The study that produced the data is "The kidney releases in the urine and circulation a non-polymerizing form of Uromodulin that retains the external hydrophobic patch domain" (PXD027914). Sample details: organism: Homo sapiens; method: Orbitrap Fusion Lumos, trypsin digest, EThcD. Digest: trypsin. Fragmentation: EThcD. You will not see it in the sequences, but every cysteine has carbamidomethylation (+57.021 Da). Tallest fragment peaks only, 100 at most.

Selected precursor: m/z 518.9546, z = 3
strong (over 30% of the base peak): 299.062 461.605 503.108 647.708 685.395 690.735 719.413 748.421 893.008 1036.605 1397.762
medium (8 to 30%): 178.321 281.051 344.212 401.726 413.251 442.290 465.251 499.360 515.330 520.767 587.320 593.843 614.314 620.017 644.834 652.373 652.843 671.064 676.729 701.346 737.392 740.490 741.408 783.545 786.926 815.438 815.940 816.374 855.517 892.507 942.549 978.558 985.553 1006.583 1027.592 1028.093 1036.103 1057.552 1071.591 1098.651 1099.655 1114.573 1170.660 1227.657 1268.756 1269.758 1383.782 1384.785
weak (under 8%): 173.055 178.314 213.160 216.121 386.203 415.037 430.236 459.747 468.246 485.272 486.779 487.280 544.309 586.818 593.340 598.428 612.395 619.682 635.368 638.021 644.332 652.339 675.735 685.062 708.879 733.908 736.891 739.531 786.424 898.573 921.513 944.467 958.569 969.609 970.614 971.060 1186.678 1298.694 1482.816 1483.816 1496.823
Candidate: GDPVVESDKIGIAVR
Confidence: very high
PTMs: none
Chemical formula: C67H115N19O23
Intensity explained: 32%
Cleavages seen: 14 of 14
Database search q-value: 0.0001
Marked peaks: y5 (515.33), y9 (958.57), y10++ (544.31), y11 (1186.68), y11++ (593.84), y13+++ (461.61), z4 (442.29), z6 (612.40), z7 (740.49), z8 (855.52), z9 (942.55), z10 (1071.59), z11 (1170.66), z12++ (635.37), z14++ (741.41), b2 (173.06), b5 (468.25), b10++ (520.77), c4 (386.20), c5 (485.27), c6 (614.31), c7 (701.35), c8 (816.37), c9 (944.47), c10 (1057.55), c11 (1114.57), c12 (1227.66), c13 (1298.69), c14 (1397.76), z14+H (1482.82), z14+H iso1 (1483.82)